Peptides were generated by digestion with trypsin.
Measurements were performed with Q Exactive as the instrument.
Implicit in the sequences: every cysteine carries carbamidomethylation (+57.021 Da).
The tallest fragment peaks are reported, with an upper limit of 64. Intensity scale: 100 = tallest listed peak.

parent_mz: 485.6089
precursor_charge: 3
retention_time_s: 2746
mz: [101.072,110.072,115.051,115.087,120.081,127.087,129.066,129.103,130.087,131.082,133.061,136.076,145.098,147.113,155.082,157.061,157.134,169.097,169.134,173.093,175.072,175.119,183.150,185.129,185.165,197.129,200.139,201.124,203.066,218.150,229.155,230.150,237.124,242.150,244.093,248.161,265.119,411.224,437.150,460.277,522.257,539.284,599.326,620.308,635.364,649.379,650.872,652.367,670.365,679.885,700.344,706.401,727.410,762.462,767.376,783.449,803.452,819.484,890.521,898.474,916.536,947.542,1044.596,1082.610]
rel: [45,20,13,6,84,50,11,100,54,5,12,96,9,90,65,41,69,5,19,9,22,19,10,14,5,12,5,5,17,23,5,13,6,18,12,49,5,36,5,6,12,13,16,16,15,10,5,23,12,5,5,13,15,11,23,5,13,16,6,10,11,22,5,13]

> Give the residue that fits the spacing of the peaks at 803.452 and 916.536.
The gap comes to 113.084. The residue that fits is leucine or isoleucine (L/I), residue mass 113.084.

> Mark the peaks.
Imm-Q = 101.07; a2 = 127.09; y1-H2O = 129.10; y1-NH3 = 130.09; Imm-Y = 136.08; y1 = 147.11; b2 = 155.08; internal AI-CO = 157.13; internal PA = 169.10; internal AI = 185.13; y2-H2O = 230.15; internal YT-CO = 237.12; internal IQ = 242.15; y2 = 248.16; internal YT = 265.12; y3 = 411.22; y4-NH3 = 522.26; y4 = 539.28; b6 = 635.36; internal PIRNPA = 649.38; y11++ = 650.87; y5 = 652.37; b8 = 803.45; b9 = 916.54; b10 = 1044.60

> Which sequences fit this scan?
#1 PGPIRNPAIQYTK: 0.99

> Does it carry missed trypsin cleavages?
The number of missed sites is 1: after R5.

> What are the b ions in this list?
b2, b6, b8, b9 and b10.